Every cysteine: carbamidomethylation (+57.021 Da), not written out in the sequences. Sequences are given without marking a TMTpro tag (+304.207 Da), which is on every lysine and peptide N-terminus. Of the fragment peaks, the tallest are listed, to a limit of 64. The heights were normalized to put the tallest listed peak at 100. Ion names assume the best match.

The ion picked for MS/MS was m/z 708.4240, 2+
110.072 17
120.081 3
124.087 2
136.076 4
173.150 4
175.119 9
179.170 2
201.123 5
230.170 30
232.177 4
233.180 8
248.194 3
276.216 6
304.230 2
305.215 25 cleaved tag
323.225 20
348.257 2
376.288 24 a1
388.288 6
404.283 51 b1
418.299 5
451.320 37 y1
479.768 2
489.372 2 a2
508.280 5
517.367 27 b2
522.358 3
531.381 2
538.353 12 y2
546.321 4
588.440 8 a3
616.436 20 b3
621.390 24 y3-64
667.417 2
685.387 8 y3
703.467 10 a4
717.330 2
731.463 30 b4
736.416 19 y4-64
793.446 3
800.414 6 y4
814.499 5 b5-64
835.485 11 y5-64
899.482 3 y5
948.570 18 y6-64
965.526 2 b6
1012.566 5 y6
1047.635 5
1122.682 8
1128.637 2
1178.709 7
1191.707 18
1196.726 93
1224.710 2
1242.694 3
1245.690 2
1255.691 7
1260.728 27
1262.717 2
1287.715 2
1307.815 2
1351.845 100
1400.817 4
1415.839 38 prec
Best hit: VLVDM[+15.9949]SK
Chance of being right: 0.99
Next best: none
Modified residues: oxidation on M5
Chemical formula: C50[13C]14H112N10[15N]4O18S
Calculated monoisotopic mass: 1414.8351 Da
Precursor error: -1.2 ppm
Bond coverage: 6 of 6
Protein match: T-complex protein 1 subunit beta (CCT2, A0A9F2MXC5)
Position in protein: 83-89
Organism: Python bivittatus
Observed mass: 1414.833 Da

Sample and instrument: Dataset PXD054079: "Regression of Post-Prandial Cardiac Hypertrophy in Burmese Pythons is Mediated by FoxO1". Origin (species): Python bivittatus. Conditions of this sample: material: heart ventricle tissue; mixed: pooled feeding timepoints (TMT multiplex). The digest was prepared with trypsin. What were the spectra measured on? Q Exactive HF-X. Note that fragments of known charge are reported as if singly charged.